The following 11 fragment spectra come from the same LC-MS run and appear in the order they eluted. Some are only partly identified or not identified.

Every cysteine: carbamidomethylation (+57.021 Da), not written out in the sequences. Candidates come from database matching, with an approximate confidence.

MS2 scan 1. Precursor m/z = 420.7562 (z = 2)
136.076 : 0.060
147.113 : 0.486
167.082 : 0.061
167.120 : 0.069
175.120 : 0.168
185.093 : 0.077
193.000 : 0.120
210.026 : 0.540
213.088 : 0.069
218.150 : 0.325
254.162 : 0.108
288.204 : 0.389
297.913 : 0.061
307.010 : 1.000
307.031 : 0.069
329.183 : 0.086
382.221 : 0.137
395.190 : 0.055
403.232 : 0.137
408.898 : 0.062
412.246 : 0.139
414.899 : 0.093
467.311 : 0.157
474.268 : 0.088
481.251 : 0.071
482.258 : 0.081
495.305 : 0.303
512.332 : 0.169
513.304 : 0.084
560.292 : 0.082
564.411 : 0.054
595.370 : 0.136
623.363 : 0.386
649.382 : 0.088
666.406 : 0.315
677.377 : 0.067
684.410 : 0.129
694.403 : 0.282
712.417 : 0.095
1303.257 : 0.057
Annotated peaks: y1+ +K at 147.113 | y2+ +A at 218.150 | y6+ at 684.410 | b2+ +RP at 254.162 | b3+ +Q at 382.221 | b4+ +L at 495.305 | b5+ +Q at 623.363 | b6+ +A at 694.403 | y3-NH3+ at 329.183 | b6-NH3+ at 677.377 | a4+ at 467.311 | a5+ at 595.370 | a6+ at 666.406 | parent-NH3++ at 412.246
Proposed sequence: RPQLQAK
Estimated probability: 0.99
Other candidates: n/a
Formula: C36H65N13O10 | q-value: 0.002 | From protein: Long-chain-fatty-acid--CoA ligase (CHLRE_13g566650v5, A0A2K3CZB0) | Taxon: Chlamydomonas reinhardtii

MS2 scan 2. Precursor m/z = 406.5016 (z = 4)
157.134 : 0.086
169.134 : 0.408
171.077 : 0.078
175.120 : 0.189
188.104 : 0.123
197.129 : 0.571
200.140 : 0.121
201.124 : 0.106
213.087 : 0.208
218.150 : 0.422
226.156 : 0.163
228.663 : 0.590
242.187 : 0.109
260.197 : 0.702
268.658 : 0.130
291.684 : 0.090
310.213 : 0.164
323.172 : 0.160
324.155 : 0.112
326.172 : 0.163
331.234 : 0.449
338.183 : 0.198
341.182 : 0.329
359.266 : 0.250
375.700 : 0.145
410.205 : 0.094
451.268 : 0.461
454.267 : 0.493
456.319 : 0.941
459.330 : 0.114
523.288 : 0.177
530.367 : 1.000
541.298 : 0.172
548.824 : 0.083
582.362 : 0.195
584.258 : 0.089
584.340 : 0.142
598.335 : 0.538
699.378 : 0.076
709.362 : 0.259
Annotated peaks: y2+ +AK at 218.150 | y3+ +L at 331.234 | y4+ +K at 459.330 | y5+ +A at 530.367 | b2+ +KP at 226.156 | b3+ +D at 341.182 | b4+ +L at 454.267 | b5+ +S at 541.298 | y2-H2O+ at 200.140 | y2-NH3+ at 201.124 | b3-H2O+ at 323.172 | b3-NH3+ at 324.155 | b5-H2O+ at 523.288 | internal PVL at 310.213 | internal PDL at 326.172
Proposed sequence: KPDLSDPVLKAKLAK
Estimated probability: 0.99
Other candidates: n/a
Formula: C74H131N19O21 | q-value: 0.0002 | From protein: Cytochrome b6-f complex subunit 4 (petD, P23230) | Taxon: Chlamydomonas reinhardtii

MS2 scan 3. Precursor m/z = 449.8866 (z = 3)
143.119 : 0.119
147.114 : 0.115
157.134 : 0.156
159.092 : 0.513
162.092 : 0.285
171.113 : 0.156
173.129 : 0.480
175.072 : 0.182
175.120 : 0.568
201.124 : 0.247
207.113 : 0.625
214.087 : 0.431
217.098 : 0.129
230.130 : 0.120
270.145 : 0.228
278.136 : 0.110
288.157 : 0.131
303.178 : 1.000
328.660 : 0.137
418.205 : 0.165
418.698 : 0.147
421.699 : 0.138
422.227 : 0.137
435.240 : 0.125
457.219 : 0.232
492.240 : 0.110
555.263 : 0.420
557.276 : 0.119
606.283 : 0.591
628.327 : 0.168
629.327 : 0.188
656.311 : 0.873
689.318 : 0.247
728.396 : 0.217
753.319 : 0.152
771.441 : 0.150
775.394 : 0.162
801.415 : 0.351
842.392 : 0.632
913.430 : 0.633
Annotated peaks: y1+ +R at 175.120 | y2+ +Q at 303.178 | y3+ +D at 418.205 | y4+ +H at 555.263 | y4++ at 278.136 | y5+ +T at 656.311 | y5++ at 328.660 | y6+ +W at 842.392 | y6++ at 421.699 | y7+ +A at 913.430 | y7++ at 457.219 | y9++ +SL at 557.276 | b2-H2O+ at 217.098 | a2+ at 207.113 | internal SL-CO at 173.129 | internal SS at 175.072 | internal SL at 201.124 | internal SSL-H2O at 270.145 | internal SSL at 288.157 | imm W at 159.092
Proposed sequence: FSSLAWTHDQR
Estimated probability: 0.99
Other candidates: n/a
Formula: C60H86N18O18 | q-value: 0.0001

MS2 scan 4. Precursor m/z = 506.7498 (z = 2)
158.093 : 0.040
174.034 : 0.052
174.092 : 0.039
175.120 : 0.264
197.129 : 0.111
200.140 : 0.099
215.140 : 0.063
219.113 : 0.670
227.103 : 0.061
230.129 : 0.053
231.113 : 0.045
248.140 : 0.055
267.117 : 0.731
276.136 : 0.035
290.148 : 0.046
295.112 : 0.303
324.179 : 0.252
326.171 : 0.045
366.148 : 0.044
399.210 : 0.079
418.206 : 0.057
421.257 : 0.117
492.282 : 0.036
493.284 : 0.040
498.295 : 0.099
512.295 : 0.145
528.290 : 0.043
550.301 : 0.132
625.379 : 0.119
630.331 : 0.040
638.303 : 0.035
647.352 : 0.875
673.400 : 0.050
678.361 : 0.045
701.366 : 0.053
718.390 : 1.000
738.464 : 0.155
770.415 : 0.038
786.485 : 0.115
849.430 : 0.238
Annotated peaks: y1+ +R at 175.120 | y3+ +VF at 421.257 | y4+ +E at 550.301 | y5+ +P at 647.352 | y5++ at 324.179 | y6+ +A at 718.390 | y7+ +M at 849.430 | b2+ +YM at 295.112 | b3+ +A at 366.148 | y1-NH3+ at 158.093 | y5-NH3+ at 630.331 | y6-NH3+ at 701.366 | a2+ at 267.117 | internal PE at 227.103 | internal PEV at 326.171
Proposed sequence: YMAPEVFR
Estimated probability: 0.99
Other candidates: n/a
Formula: C47H69N11O12S | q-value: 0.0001

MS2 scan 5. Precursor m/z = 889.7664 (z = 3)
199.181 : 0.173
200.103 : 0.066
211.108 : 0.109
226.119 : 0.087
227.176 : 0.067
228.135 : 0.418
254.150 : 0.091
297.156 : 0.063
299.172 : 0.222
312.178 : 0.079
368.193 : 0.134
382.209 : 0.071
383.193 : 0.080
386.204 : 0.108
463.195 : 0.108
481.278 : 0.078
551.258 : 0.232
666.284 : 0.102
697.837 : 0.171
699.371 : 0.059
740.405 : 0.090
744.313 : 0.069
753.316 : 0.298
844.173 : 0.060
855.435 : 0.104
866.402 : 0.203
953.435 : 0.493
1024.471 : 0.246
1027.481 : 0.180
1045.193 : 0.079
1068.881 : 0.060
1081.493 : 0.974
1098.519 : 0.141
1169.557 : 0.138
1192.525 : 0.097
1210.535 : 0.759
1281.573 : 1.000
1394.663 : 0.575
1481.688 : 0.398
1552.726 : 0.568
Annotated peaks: y2+ +HR at 312.178 | y6+ at 740.405 | y7+ +D at 855.435 | y9+ +GD at 1027.481 | y10+ +A at 1098.519 | y11+ +A at 1169.557 | y13+ +PQ at 1394.663 | y13++ at 697.837 | b2+ +LL at 227.176 | y8-NH3+ at 953.435 | y10-NH3+ at 1081.493 | a2+ at 199.181 | internal QA at 200.103 | internal PQ at 226.119 | internal LN at 228.135 | internal PQA at 297.156 | internal LNA at 299.172 | internal PQAA at 368.193
Proposed sequence: LLSSSVESGLNADPQAAGDDSVLEHR
Estimated probability: 0.90
Other candidates: n/a
Formula: C110H179N33O44 | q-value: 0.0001 | From protein: Calcium-transporting ATPase (CHLRE_09g388850v5, A0A2K3DDM4) | Taxon: Chlamydomonas reinhardtii

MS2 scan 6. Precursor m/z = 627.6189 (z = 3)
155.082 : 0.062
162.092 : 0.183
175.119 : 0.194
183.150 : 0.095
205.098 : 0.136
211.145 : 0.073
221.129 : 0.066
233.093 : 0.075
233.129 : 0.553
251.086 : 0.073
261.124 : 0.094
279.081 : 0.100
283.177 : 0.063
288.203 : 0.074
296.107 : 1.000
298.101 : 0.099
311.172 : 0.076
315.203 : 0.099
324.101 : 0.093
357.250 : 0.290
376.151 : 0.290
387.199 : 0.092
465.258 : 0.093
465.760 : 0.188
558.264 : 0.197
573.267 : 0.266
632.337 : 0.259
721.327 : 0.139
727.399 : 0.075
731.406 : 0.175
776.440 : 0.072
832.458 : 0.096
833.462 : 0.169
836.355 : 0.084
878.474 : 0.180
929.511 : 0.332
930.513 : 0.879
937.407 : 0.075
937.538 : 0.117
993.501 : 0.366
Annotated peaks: y1+ +R at 175.119 | y3+ +PD at 387.199 | y5+ +GN at 558.264 | y6+ +Y at 721.327 | y7+ +D at 836.355 | y8+ +T at 937.407 | a2+ at 221.129
Proposed sequence: FTIGHAWMTDYGNPDR
Estimated probability: 0.90
Other candidates: n/a
Formula: C84H117N23O25S | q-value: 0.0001

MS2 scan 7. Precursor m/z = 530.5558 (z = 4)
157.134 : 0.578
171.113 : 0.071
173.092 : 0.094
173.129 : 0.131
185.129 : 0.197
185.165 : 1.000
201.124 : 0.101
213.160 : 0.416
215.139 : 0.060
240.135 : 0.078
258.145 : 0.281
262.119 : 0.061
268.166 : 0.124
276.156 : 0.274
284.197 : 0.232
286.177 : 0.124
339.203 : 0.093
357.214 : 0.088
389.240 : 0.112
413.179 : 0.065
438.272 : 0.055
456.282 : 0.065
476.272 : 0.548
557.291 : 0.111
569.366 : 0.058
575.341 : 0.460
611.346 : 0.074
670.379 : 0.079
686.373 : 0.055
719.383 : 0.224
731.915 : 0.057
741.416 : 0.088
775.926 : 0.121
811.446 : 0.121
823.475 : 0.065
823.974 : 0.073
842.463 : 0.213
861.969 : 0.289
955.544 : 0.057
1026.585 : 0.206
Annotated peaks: y2+ +EK at 276.156 | y3+ +I at 389.240 | y4+ +S at 476.272 | y5+ +V at 575.341 | y11++ at 611.346 | y13++ +SE at 719.383 | y14++ +L at 775.926 | y15++ +A at 811.446 | y16++ +T at 861.969 | b2+ +IV at 213.160 | b3+ +A at 284.197 | b6+ +ITA at 569.366 | y2-H2O+ at 258.145 | y6-H2O+ at 686.373 | a2+ at 185.165 | internal AI-CO at 157.134 | internal VA at 171.113 | internal TA at 173.092 | internal LS-CO at 173.129 | internal AI at 185.129 | internal LS at 201.124 | internal IT at 215.139 | internal GGF at 262.119 | internal AIT-H2O at 268.166 | internal AIT at 286.177 | internal AITA at 357.214
Proposed sequence: IVAITALSEKKGGFEVSIEK
Estimated probability: 0.99
Other candidates: n/a
Formula: C96H163N23O30 | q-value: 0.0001 | From protein: Cytochrome f (petA, P23577) | Taxon: Chlamydomonas reinhardtii

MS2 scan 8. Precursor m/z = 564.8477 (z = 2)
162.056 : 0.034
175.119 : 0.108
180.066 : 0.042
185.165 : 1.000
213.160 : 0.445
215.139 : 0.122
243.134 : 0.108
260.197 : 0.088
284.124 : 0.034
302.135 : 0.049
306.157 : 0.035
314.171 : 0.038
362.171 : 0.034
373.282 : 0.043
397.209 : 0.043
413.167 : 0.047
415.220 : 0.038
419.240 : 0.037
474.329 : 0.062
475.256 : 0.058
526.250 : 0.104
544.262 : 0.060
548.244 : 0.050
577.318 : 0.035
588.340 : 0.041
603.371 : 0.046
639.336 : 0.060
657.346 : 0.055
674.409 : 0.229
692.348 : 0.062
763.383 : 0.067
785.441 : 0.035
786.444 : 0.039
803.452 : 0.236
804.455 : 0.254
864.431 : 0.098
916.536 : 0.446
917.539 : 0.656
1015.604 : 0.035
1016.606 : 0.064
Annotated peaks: y2+ +LK at 260.197 | y3+ +I at 373.282 | y4+ +T at 474.329 | y5+ +E at 603.371 | y6+ +A at 674.409 | y7+ +E at 803.452 | y8+ +L at 916.536 | y9+ +V at 1015.604 | b2+ +LV at 213.160 | y7-H2O+ at 785.441 | a2+ at 185.165 | internal TI at 215.139 | internal LE at 243.134 | internal AET-H2O at 284.124 | internal AET at 302.135 | internal LEA at 314.171 | internal AETI at 415.220
Proposed sequence: LVLEAETILK
Estimated probability: 0.99
Other candidates: n/a
Formula: C52H93N11O16 | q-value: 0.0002 | From protein: ATP synthase subunit b', chloroplastic (ATPF2, A8J785) | Taxon: Chlamydomonas reinhardtii

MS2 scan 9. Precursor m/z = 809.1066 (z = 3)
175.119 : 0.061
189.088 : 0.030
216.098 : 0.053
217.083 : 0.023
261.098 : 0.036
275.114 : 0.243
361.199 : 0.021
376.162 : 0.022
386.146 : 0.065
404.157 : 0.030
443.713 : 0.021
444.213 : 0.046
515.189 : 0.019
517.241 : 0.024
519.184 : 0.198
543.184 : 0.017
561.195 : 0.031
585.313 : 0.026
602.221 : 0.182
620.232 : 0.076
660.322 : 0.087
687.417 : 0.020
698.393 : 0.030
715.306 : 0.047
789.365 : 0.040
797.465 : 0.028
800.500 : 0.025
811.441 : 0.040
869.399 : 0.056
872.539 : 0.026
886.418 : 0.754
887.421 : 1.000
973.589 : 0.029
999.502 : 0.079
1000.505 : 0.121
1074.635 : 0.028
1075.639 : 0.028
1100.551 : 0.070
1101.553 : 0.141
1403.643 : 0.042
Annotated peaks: y1+ +R at 175.119 | y6+ at 687.417 | y7+ +L at 800.500 | b2+ +SQ at 216.098
Proposed sequence: SQLKNPQDIEAQTTALQIASLR
Estimated probability: 0.60
Other candidates: other (confidence 0.40)

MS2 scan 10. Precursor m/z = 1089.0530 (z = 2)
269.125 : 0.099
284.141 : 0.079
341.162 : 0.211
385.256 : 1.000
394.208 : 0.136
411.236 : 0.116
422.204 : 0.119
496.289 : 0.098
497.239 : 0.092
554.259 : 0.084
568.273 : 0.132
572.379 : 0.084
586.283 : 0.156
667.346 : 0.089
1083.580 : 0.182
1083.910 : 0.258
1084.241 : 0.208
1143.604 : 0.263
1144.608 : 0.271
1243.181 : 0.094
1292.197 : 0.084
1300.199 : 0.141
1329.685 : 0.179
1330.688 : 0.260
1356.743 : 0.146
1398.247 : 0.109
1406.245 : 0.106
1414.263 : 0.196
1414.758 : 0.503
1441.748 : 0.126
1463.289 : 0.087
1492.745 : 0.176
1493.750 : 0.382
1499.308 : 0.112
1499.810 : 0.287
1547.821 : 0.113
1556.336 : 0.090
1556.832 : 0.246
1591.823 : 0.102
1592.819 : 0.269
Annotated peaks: y5+ at 572.379 | y12+ at 1143.604 | y13+ +W at 1329.685 | y14+ +Y at 1492.745 | y15+ +V at 1591.823 | b7+ at 586.283 | b7-H2O+ at 568.273 | b8-H2O+ at 667.346 | y12+ M+1 at 1144.608 | y13+ M+1 at 1330.688
Proposed sequence: ATADAGVVYWGAAADADLQALK
Estimated probability: 0.60
Other candidates: other (confidence 0.40)

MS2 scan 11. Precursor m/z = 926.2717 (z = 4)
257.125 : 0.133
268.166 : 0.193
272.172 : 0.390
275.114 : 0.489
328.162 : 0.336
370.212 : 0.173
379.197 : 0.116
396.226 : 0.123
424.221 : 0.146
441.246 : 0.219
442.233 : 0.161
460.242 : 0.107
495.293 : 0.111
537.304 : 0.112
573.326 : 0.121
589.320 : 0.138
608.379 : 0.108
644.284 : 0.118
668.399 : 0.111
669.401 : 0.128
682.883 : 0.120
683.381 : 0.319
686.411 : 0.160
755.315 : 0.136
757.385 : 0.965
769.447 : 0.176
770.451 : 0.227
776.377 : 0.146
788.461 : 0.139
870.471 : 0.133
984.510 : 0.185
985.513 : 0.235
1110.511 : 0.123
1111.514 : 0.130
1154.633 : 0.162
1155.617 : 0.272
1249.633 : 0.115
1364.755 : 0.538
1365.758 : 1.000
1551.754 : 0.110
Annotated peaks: y2+ +PR at 272.172 | y7+ at 757.385 | y7++ at 379.197 | y8+ +L at 870.471 | y9+ +N at 984.510 | y13+ at 1364.755 | y13++ at 682.883 | b5+ at 460.242 | b6+ +L at 573.326 | b7+ +L at 686.411 | b5-H2O+ at 442.233 | b7-H2O+ at 668.399 | b8-H2O+ at 769.447 | internal AAN at 257.125 | internal PIG at 268.166 | internal IAAN at 370.212 | internal ANIP at 396.226 | internal PIGLN at 495.293 | internal PIGLNL at 608.379
Proposed sequence: TGTTVLLTPVGLIGGSTTSVIAANIPIGLNLPTSAEPR
Estimated probability: 0.60
Other candidates: other (confidence 0.40)

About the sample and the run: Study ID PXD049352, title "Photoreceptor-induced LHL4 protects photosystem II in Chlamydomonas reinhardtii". The origin of the sample is Chlamydomonas reinhardtii. Mildly lysed cells crosslinked with DMTMM, thylakoids purified and separated by BN-PAGE; LHL4 bands excised, re-crosslinked, in-gel digested; 180 min LC gradient, Orbitrap Exploris 480, stepped HCD, charge 3-8. The protease used was trypsin. Note that the instrument was Orbitrap Exploris 480.